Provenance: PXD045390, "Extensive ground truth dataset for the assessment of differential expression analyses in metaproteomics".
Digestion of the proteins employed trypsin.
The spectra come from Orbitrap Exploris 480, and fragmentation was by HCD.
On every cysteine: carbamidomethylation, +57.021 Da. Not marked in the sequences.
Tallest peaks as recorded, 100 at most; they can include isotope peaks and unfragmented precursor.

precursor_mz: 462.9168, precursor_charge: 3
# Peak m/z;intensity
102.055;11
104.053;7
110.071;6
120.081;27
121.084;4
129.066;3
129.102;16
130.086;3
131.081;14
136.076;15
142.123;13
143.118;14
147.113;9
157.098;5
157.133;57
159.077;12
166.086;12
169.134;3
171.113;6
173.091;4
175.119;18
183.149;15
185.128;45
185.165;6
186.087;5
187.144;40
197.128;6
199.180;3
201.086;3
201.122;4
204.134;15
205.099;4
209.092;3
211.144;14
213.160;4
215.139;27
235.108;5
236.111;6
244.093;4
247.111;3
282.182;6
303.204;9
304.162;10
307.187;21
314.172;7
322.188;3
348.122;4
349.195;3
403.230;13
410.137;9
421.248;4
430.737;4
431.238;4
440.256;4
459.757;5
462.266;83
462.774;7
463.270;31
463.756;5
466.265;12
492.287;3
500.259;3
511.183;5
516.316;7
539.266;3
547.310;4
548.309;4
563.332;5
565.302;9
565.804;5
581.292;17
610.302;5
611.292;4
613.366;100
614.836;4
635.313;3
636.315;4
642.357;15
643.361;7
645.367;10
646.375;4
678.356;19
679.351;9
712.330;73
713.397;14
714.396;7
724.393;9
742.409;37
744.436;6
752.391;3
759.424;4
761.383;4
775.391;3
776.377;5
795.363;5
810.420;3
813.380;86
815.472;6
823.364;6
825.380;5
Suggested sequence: SAVGDAAAVADKVGR - 0.90
PTMs: none
Precursor mass error: +1.6 ppm
Matched intensity: 7%
Backbone bonds with an ion: 6 of 14
Order not shown by the fragments: S1-A2, G4-A7, A10-G14
Explained peaks:
- a2, 131.081
- b2, 159.077
- y1, 175.119
- y12++, 565.302
- y12++ isotope, 565.804
- y13++, 614.836
- y6, 645.367
- y6 isotope, 646.375
- y7, 744.436
- y8, 815.472
Likely co-fragmented peptide: ITMDYVGK, 2+, precursor 463.74. Ions: y1 147.113, y2 204.134, b2 215.139, y3 303.204, y4 466.265, y5 581.292, y6 712.330, y7 813.380